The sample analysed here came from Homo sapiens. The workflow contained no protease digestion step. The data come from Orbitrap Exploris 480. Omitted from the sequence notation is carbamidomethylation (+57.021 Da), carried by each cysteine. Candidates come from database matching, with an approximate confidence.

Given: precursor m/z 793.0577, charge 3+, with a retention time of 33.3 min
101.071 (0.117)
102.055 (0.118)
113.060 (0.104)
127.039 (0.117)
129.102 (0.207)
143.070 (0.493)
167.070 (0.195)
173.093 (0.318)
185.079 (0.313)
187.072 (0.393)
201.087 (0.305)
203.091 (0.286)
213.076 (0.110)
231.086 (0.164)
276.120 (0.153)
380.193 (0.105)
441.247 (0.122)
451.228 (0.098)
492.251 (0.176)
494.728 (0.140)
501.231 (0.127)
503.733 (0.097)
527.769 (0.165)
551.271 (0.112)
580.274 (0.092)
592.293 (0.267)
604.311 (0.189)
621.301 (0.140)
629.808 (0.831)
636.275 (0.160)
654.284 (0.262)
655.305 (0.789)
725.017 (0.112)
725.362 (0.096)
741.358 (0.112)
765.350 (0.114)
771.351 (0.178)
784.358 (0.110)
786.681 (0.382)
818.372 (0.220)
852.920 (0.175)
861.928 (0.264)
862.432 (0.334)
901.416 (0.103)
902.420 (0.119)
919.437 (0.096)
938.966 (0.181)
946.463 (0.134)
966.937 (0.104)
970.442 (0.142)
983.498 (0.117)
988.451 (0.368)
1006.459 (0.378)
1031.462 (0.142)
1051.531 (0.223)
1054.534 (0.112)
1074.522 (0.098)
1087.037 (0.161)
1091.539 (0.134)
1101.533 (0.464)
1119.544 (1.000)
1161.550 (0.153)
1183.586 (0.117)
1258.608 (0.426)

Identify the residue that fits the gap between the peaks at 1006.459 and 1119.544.
The separation is 113.085, consistent with leucine or isoleucine (L/I) at residue mass 113.084.

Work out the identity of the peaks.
{"b11": 1119.544, "y12²⁺": 629.808, "y7": 655.305, "b11-H2O": 1101.533, "y12": 1258.608, "y2-H2O": 187.072, "b10": 1006.459, "b10-H2O": 988.451, "y17²⁺": 862.432, "a2": 173.093, "b2": 201.087, "b16²⁺": 861.928, "b6": 654.284, "y8": 818.372, "int PSQKY": 604.311, "b18²⁺": 938.966, "b16-H2O²⁺": 852.920, "b21²⁺": 1087.037, "b6-H2O": 636.275, "y3": 276.120, "y11": 1161.550, "b10-H2O²⁺": 494.728, "y9": 946.463, "y5": 501.231, "int PSQK": 441.247, "a1": 102.055, "imm Q": 101.071, "b11-H2O²⁺": 551.271, "int PGPQ": 380.193, "b9-H2O": 901.416, "int PGPQA": 451.228, "y10": 1074.522, "b10²⁺": 503.733, "b9": 919.437, "int PGPQAE": 580.274}

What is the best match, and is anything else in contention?
1) EATNTHPPASLPSQKYPGPQAEG (prob. 0.99)